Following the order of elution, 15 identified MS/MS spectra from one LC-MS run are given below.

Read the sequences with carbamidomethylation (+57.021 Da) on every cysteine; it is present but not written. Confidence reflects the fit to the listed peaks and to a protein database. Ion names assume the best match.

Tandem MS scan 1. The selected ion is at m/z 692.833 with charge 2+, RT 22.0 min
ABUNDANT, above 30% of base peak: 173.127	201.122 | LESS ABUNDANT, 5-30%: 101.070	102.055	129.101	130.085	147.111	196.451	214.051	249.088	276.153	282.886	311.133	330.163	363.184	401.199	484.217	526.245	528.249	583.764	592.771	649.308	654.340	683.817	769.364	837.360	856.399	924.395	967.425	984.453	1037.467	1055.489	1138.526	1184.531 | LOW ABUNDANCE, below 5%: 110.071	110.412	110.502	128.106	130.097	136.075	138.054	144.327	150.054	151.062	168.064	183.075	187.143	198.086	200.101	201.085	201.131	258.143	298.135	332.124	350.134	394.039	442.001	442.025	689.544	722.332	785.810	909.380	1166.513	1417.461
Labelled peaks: y1 = 147.111, y2 = 276.153, y3 = 363.184, y4 = 526.245, y5 = 654.340, y6 = 769.364, y7 = 856.399, y8 = 984.453, y9 = 1055.489, y9++ = 528.249, y10 = 1184.531, y10++ = 592.771, y11++ = 649.308, b2 = 201.122, b3 = 330.163, b4 = 401.199, y1-H2O = 129.101, y1-NH3 = 130.085, y2-H2O = 258.143, y8-NH3 = 967.425, y8-NH3++ = 484.217, y10-H2O = 1166.513, y10-H2O++ = 583.764, a2 = 173.127, parent-H2O++ = 683.817, EA-H2O internal = 183.075, AQ internal = 200.101, EA internal = 201.085, imm(Q) = 101.070, imm(E) = 102.055, imm(Y) = 136.075
Proposed peptides:
1. SLEAQSDKYSEK - 0.99
Calculated monoisotopic mass: 1383.6518 Da
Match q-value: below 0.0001
Further peaks fit a co-eluting peptide: TM(ox)TLSDSTNTGSR, 2+, precursor 693.81. Ions: b2 = 249.088, b3 = 350.134, y7 = 722.332, y8 = 837.360, y9 = 924.395, y11 = 1138.526

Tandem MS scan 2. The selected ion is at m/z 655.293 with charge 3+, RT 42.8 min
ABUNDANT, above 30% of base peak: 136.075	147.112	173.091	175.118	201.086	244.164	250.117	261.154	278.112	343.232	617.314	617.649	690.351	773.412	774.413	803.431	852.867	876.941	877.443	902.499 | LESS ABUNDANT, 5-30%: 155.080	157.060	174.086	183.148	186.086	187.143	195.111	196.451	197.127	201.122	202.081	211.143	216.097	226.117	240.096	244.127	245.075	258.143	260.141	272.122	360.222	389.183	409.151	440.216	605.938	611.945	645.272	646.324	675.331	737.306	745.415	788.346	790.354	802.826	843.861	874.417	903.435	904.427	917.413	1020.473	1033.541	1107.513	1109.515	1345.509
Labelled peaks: y1 = 147.112, y2 = 261.154, y3 = 360.222, y6 = 675.331, y7 = 790.354, y8 = 903.435, y13++ = 788.346, y14++ = 852.867, b2 = 260.141, b3 = 389.183, b10++ = 645.272, b13++ = 802.826, y2-NH3 = 244.127, imm(Y) = 136.075
Proposed peptides:
1. MKEEQYDHLDEADVNK - 0.99
Calculated monoisotopic mass: 1962.8629 Da
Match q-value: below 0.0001

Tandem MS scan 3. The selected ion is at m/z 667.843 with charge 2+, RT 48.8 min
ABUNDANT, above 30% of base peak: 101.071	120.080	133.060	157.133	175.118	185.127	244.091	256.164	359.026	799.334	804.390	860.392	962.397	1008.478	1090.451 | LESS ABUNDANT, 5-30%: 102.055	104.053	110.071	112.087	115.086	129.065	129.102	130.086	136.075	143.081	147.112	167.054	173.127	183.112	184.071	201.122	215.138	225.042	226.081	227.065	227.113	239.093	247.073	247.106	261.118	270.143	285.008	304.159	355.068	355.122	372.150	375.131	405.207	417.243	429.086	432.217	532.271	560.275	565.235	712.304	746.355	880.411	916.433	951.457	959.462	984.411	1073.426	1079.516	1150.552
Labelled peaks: y1 = 175.118, y8 = 804.390, y9 = 951.457, y10 = 1008.478, y11 = 1079.516, y12 = 1150.552, b2 = 185.127, b3 = 256.164, a2 = 157.133, imm(R-NH3) = 112.087, imm(F) = 120.080
Proposed peptides:
1. ALAAGFGTNANATR - 0.90
Calculated monoisotopic mass: 1333.6739 Da
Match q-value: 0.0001
Further peaks fit a co-eluting peptide: DQQYSFCTER, 2+, precursor 667.28. Ions: b2 = 244.091, y2 = 304.159, b3 = 372.150, y3 = 405.207, y4 = 565.235, y5 = 712.304, y6 = 799.334, y7 = 962.397, y8 = 1090.451

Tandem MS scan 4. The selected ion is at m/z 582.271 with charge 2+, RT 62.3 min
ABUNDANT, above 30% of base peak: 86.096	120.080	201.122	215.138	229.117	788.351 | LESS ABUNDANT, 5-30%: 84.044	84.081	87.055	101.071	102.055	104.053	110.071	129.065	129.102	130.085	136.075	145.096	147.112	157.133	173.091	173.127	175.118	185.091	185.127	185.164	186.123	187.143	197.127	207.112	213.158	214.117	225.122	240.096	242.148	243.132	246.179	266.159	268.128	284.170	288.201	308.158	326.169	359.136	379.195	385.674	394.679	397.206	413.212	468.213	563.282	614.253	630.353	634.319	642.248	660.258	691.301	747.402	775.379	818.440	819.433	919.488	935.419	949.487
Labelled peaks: y1 = 147.112, y2 = 284.170, y3 = 413.212, y5 = 691.301, y6 = 788.351, y6++ = 394.679, y7 = 935.419, y7++ = 468.213, b2 = 229.117, y1-H2O = 129.102, y1-NH3 = 130.085, y2-H2O = 266.159, y6-H2O++ = 385.674, a2 = 201.122, PYDEH internal = 642.248, imm(E-H2O) = 84.044, imm(K-NH3) = 84.081, imm(L/I) = 86.096, imm(E) = 102.055, imm(H) = 110.071, imm(F) = 120.080, imm(Y) = 136.075
Proposed peptides:
1. DLFPYDEHK - 0.99
Calculated monoisotopic mass: 1162.5295 Da
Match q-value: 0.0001
Further peaks fit a co-eluting peptide: EITALAPSTMK, 2+, precursor 581.31. Ions: b2 = 243.132, y3 = 379.195, y5 = 563.282, y6 = 634.319, y7 = 747.402, y8 = 818.440, y9 = 919.488

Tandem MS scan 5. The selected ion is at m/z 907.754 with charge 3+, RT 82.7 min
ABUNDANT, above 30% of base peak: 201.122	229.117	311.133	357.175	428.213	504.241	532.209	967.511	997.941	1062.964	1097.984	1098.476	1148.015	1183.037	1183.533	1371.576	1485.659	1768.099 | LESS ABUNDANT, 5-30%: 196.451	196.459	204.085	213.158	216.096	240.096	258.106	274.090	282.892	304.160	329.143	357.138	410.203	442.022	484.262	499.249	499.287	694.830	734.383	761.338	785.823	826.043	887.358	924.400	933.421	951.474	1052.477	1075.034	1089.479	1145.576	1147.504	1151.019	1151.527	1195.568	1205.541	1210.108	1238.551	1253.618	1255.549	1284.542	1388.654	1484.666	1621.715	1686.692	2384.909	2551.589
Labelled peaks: y2 = 304.160, y4 = 504.241, y6 = 761.338, y7 = 924.400, y10 = 1284.542, y11 = 1371.576, y12 = 1484.666, y13 = 1621.715, y17++ = 997.941, y19++ = 1097.984, y20++ = 1147.504, y21++ = 1183.037, b2 = 229.117, b3 = 357.175, b4 = 428.213, y19-NH3++ = 1089.479, y22-NH3++ = 1238.551, b4-H2O = 410.203, a2 = 201.122, EQA-H2O internal = 311.133, EQA internal = 329.143, y20++ iso1 = 1148.015, y21++ iso1 = 1183.533, y12 iso1 = 1485.659
Proposed peptides:
1. VEQAVAESGTQHLSCSLYQEAEER - 0.99
Calculated monoisotopic mass: 2720.2348 Da
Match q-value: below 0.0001

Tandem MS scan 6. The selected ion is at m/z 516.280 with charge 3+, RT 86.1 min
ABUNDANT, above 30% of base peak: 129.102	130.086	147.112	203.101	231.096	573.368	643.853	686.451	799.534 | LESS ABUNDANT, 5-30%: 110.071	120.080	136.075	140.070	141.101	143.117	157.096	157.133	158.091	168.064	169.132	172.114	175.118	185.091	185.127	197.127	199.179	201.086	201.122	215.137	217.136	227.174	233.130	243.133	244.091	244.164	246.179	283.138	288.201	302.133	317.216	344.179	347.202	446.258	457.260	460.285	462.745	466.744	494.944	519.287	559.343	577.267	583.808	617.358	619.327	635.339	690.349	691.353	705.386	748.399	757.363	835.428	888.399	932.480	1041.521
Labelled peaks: y1 = 147.112, y2 = 246.179, y3 = 317.216, y4 = 446.258, y5 = 559.343, y11++ = 643.853, y1-H2O = 129.102, y1-NH3 = 130.086, y11-NH3++ = 635.339, b2-CH4SO = 197.127, a2 = 233.130, parent-CH4SO+++ = 494.944
Proposed peptides:
1. M(ox)ISRLQNEIEAVK - 0.99
Calculated monoisotopic mass: 1545.8185 Da
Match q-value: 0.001
Further peaks fit a co-eluting peptide: TEIIILATR, 2+, precursor 515.32. Ions: y1 = 175.118, b2 = 231.096, b3 = 344.179, y3 = 347.202, b4 = 457.260, y4 = 460.285, y5 = 573.368, y6 = 686.451, y7 = 799.534

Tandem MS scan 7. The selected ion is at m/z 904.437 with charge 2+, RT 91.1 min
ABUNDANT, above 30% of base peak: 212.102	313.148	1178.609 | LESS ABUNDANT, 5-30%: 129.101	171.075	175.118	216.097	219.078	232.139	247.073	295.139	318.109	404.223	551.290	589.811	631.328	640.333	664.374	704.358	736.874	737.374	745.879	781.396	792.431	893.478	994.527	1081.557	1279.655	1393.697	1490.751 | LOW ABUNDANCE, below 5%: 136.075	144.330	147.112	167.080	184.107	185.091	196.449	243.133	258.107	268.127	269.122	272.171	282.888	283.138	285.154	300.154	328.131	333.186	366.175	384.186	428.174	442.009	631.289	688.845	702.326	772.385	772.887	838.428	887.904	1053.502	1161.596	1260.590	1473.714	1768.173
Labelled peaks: y1 = 175.118, y2 = 232.139, y3 = 333.186, y4 = 404.223, y5 = 551.290, y6 = 664.374, y7 = 792.431, y8 = 893.478, y9 = 994.527, y10 = 1081.557, y11 = 1178.609, y11++ = 589.811, y12 = 1279.655, y12++ = 640.333, y13 = 1393.697, y14 = 1490.751, y14++ = 745.879, y15++ = 781.396, b2 = 247.073, b3 = 318.109, y12-H2O++ = 631.328, y13-NH3++ = 688.845, y14-NH3 = 1473.714, y14-H2O++ = 736.874, y15-H2O++ = 772.385, y15-NH3++ = 772.887, a2 = 219.078, PS-H2O internal = 167.080, PN-CO internal = 184.107, PS internal = 185.091, PN internal = 212.102, NT internal = 216.097, APN internal = 283.138, PNT-H2O internal = 295.139, PNT internal = 313.148, APNT internal = 384.186, y14-H2O++ iso1 = 737.374
Proposed peptides:
1. DMAPNTPSTTQIFATGR - 0.99
Calculated monoisotopic mass: 1806.8570 Da
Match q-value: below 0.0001

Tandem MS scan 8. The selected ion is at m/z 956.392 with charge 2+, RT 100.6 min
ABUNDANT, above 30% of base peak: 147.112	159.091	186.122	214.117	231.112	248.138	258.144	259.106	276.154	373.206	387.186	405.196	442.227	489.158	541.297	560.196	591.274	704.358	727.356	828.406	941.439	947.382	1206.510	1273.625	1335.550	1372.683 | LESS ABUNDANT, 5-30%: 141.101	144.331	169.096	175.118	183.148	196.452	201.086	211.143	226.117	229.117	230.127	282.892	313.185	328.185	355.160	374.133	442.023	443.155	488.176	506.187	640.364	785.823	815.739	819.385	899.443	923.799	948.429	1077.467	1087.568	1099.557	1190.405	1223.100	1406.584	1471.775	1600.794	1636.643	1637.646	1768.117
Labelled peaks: y1 = 147.112, y2 = 276.154, y3 = 405.196, y4 = 591.274, y5 = 704.358, y6 = 819.385, y7 = 948.429, y8 = 1077.467, y9 = 1206.510, y10 = 1335.550, y11 = 1406.584, b4 = 506.187, y2-H2O = 258.144, y3-H2O = 387.186, b2-NH3 = 259.106, b3-NH3 = 374.133, b4-H2O = 488.176, b4-NH3 = 489.158, b5-NH3 = 560.196, b10-H2O = 1190.405, a2 = 248.138, parent-H2O++ = 947.382, AE internal = 201.086, DI internal = 229.117, imm(W) = 159.091
Proposed peptides:
1. QFDDAEEEEDIWEEK - 0.99
Calculated monoisotopic mass: 1910.7694 Da
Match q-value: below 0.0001
Further peaks fit a co-eluting peptide: NVVEVVSSSLATPEQPEK, 2+, precursor 957.00. Ions: b2 = 214.117, b3 = 313.185, y3 = 373.206, b4 = 442.227, b5 = 541.297, b6 = 640.364, y6 = 727.356, y7 = 828.406, y8 = 899.443, y10 = 1099.557, y12 = 1273.625, y13 = 1372.683, y15 = 1600.794

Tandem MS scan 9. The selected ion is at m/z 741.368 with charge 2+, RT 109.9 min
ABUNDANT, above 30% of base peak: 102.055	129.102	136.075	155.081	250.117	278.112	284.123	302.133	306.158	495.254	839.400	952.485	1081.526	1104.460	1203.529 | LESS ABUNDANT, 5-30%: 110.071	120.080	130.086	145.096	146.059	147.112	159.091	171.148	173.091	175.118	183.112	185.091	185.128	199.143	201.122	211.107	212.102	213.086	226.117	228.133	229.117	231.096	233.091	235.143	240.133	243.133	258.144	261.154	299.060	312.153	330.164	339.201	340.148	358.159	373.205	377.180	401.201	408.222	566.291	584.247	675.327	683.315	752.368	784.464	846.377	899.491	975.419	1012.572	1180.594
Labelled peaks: y1 = 147.112, y2 = 261.154, y3 = 408.222, y4 = 495.254, y5 = 566.291, y6 = 752.368, y7 = 839.400, y8 = 952.485, y9 = 1081.526, y10 = 1180.594, b2 = 173.091, b3 = 302.133, b4 = 401.201, y1-H2O = 129.102, y1-NH3 = 130.086, b2-H2O = 155.081, b3-H2O = 284.123, a2 = 145.096, a4 = 373.205, TEV-H2O internal = 312.153, TEV internal = 330.164, EVE-H2O internal = 340.148, EVE internal = 358.159, imm(E) = 102.055, imm(F) = 120.080, imm(W) = 159.091
Proposed peptides:
1. ATEVELSWASFNK - 0.99
Calculated monoisotopic mass: 1480.7198 Da
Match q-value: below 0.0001
Further peaks fit a co-eluting peptide: NYVEEYVYDMR, 2+, precursor 740.82. Ions: y1 = 175.118, b2 = 278.112, y2 = 306.158, b3 = 377.180, y4 = 584.247, y5 = 683.315, y6 = 846.377, y7 = 975.419, y8 = 1104.460, y9 = 1203.529

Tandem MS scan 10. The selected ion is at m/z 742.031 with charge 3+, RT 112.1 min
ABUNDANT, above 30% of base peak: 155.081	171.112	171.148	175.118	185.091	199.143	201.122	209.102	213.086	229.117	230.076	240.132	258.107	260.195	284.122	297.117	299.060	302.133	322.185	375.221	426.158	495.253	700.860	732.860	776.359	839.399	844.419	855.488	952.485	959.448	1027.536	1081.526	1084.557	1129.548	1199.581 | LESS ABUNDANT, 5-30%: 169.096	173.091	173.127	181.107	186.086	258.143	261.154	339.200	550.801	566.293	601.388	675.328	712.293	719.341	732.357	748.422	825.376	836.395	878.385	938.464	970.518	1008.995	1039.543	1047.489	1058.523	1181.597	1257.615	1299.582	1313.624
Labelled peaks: y1 = 175.118, y7 = 844.419, y8 = 959.448, y9 = 1058.523, y10 = 1129.548, y11 = 1257.615, b2 = 209.102, b3 = 322.185, b13++ = 719.341, a2 = 181.107
Proposed peptides:
1. AHIVFDFHQAVDGVQEQQR - 0.90
Calculated monoisotopic mass: 2223.0821 Da
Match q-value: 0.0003

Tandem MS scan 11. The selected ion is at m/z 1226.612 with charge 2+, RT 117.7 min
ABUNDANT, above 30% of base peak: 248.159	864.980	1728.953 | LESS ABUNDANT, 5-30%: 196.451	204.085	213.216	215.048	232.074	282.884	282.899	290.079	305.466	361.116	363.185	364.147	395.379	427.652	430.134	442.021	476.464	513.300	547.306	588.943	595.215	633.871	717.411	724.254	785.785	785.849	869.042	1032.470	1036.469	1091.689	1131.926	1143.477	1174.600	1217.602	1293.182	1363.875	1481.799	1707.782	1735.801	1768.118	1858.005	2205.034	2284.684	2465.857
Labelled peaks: y2 = 248.159, y3 = 363.185, y5 = 547.306, y7 = 717.411, y16 = 1728.953, y16++ = 864.980, y17 = 1858.005, b2 = 232.074, b3 = 361.116, b5 = 595.215, b6 = 724.254, b15 = 1735.801, b20 = 2205.034, b4-H2O = 430.134, parent-H2O++ = 1217.602, CE internal = 290.079, ESF internal = 364.147
Proposed peptides:
1. ACESFEPGSIQYRPIGIALDTK - 0.90
Calculated monoisotopic mass: 2451.2104 Da
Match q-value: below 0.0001

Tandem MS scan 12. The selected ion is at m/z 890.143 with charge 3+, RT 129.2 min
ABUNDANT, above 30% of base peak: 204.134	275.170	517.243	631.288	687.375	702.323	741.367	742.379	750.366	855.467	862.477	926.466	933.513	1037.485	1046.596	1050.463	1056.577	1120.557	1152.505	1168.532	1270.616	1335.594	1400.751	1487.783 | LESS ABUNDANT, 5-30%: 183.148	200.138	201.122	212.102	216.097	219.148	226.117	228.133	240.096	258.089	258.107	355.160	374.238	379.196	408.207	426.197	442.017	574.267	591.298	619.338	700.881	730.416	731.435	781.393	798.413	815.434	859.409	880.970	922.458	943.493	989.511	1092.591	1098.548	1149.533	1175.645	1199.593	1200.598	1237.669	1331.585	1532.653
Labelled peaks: y2 = 204.134, y3 = 275.170, y4 = 374.238, y7 = 687.375, y8 = 815.434, y9 = 943.493, y10 = 1056.577, b8 = 742.379, b9 = 855.467, b12 = 1098.548, b13 = 1199.593, b16++ = 750.366, y8-NH3 = 798.413, y9-NH3 = 926.466, b13-H2O++ = 591.298, b16-H2O++ = 741.367, IGG internal = 228.133, b13 iso1 = 1200.598
Proposed peptides:
1. RGVGSIGDIGGETAQTLIQQGQQVAGK - 0.99
Calculated monoisotopic mass: 2667.3940 Da
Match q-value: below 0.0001
Further peaks fit a co-eluting peptide: KYSPQEIAMATVTALR, 2+, precursor 889.98. Ions: b3 = 379.196, y7 = 731.435, y8 = 862.477, y9 = 933.513, y10 = 1046.596, y11 = 1175.645, y13 = 1400.751, y14 = 1487.783

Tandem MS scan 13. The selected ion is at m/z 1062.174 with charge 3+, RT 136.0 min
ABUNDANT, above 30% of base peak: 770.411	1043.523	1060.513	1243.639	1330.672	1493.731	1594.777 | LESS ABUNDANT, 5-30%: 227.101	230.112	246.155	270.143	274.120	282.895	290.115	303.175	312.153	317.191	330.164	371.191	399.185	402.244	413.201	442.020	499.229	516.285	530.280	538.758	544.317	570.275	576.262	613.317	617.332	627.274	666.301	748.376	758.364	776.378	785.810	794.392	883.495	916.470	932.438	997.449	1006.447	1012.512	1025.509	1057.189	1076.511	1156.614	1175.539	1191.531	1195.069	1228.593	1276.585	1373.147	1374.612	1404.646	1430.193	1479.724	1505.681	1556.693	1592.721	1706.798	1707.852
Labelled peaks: y2 = 303.175, y3 = 402.244, y4 = 516.285, y5 = 617.332, y6 = 748.376, y9 = 1060.513, y10 = 1175.539, y11 = 1276.585, y12 = 1404.646, y13 = 1505.681, y14 = 1592.721, b3 = 290.115, b9 = 1006.447, PETLE internal = 570.275
Proposed peptides:
1. AAM(ox)FPETLETGTTILSTQTDPSQMTNVQR - 0.99
Calculated monoisotopic mass: 3183.5064 Da
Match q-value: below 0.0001

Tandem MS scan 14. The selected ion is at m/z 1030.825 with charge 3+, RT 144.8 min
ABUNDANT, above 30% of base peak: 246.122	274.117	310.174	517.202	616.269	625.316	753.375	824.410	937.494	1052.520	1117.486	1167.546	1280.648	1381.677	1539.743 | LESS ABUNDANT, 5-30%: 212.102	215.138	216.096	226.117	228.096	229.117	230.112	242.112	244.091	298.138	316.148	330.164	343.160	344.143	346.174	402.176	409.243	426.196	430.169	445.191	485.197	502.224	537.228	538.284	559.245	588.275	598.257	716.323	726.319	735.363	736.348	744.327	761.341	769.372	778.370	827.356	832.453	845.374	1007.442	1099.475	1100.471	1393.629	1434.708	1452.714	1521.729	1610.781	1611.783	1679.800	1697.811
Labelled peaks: y2 = 310.174, y3 = 409.243, y4 = 538.284, y5 = 625.316, y6 = 753.375, y7 = 824.410, y8 = 937.494, y9 = 1052.520, y10 = 1167.546, y12 = 1381.677, y13 = 1452.714, y14 = 1539.743, y15 = 1610.781, y16 = 1697.811, b2 = 274.117, b3 = 402.176, b4 = 517.202, b5 = 616.269, b6 = 744.327, b7 = 845.374, b10 = 1117.486, b12 = 1393.629, y6-H2O = 735.363, y6-NH3 = 736.348, y13-H2O = 1434.708, y14-H2O = 1521.729, y16-H2O = 1679.800, b5-H2O = 598.257, b6-H2O = 726.319, b7-H2O = 827.356, b10-H2O = 1099.475, a2 = 246.122, a5 = 588.275, QT-H2O internal = 212.102, TL internal = 215.138, QS internal = 216.096, LD internal = 229.117, QT internal = 230.112, QD internal = 244.091, SEV-H2O internal = 298.138, SEV internal = 316.148, TLD internal = 330.164, QDV internal = 343.160, LDD internal = 344.143, WQD internal = 430.169, TLDD internal = 445.191, b10-H2O iso1 = 1100.471, y15 iso1 = 1611.783
Proposed peptides:
1. SWQDVQTSNAYLSASATLDDIAQSEVYK - 0.99
Calculated monoisotopic mass: 3089.4466 Da
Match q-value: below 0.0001

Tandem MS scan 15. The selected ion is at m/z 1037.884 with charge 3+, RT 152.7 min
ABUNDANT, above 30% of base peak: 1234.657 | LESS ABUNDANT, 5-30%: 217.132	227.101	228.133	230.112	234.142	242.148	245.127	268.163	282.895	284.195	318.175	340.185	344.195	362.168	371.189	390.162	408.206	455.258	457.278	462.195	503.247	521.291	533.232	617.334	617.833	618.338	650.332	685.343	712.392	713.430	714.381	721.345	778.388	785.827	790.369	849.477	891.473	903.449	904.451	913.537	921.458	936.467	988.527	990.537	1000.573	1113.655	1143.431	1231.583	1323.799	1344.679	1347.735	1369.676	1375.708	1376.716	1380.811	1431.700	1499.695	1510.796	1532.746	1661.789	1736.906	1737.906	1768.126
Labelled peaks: y2 = 234.142, y4 = 408.206, y5 = 521.291, y6 = 650.332, y7 = 778.388, y8 = 891.473, y9 = 990.537, y11 = 1234.657, y11++ = 617.833, y12 = 1347.735, y13 = 1510.796, y15 = 1736.906, b3 = 230.112, b8 = 721.345, b10 = 921.458, b15 = 1375.708, b5-H2O = 462.195, b6-H2O = 533.232, b9-H2O = 790.369, b10-H2O = 903.449, AVG internal = 228.133, ALG internal = 242.148, IAV internal = 284.195, LPE internal = 340.185, PFV internal = 344.195, LQE internal = 371.189, PEY internal = 390.162, LPFV internal = 457.278, LPEY internal = 503.247, PFVLQE internal = 714.381, y11++ iso1 = 618.338, b10-H2O iso1 = 904.451, b15 iso1 = 1376.716, y15 iso1 = 1737.906
Proposed peptides:
1. SAASYALGSIAVGNLPEYLPFVLQEISSSK - 0.90
Calculated monoisotopic mass: 3110.6176 Da
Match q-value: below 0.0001
Further peaks fit a co-eluting peptide: GFPLETSLDEIQEWLNGK, 2+, precursor 1038.52. Ions: y3 = 318.175, y5 = 617.334, y10 = 1231.583, y12 = 1431.700, y13 = 1532.746, y14 = 1661.789

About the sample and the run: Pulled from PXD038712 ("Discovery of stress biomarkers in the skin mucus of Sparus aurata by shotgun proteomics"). The sample analysed here came from Sparus aurata. Sample conditions: material: skin mucus; treatment: hypoxia. The proteins had been digested by trypsin. Instrument: Q Exactive.